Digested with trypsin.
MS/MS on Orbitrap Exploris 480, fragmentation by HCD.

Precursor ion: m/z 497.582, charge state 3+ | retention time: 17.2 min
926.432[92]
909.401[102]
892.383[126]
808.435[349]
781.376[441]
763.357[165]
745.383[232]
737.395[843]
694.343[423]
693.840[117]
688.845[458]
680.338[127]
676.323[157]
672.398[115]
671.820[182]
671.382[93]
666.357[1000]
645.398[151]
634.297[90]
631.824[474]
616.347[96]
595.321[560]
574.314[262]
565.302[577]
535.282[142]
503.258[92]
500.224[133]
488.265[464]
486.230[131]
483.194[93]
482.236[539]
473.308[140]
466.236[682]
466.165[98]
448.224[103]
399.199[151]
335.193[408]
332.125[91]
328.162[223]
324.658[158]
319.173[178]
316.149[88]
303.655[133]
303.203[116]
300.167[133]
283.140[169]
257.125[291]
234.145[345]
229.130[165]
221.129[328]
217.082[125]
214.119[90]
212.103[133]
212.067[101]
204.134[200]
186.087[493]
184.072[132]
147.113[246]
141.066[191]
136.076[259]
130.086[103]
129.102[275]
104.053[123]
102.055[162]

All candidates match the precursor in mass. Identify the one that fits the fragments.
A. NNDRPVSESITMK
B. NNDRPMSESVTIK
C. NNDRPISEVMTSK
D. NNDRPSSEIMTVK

C

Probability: 0.99
Peak annotations: [(147.113, "y1"), (234.145, "y2"), (335.193, "y3"), (466.236, "y4"), (565.302, "y5"), (694.343, "y6"), (781.376, "y7"), (574.314, "y10++"), (631.824, "y11++"), (688.845, "y12++"), (500.224, "b4"), (399.199, "b7++"), (926.432, "b8"), (129.102, "y1-H2O"), (130.086, "y1-NH3"), (448.224, "y4-H2O"), (680.338, "y12-NH3++"), (212.067, "b2-NH3"), (483.194, "b4-NH3"), (909.401, "b8-NH3"), (316.149, "internal SEV"), (102.055, "Imm-E"), (104.053, "Imm-M")]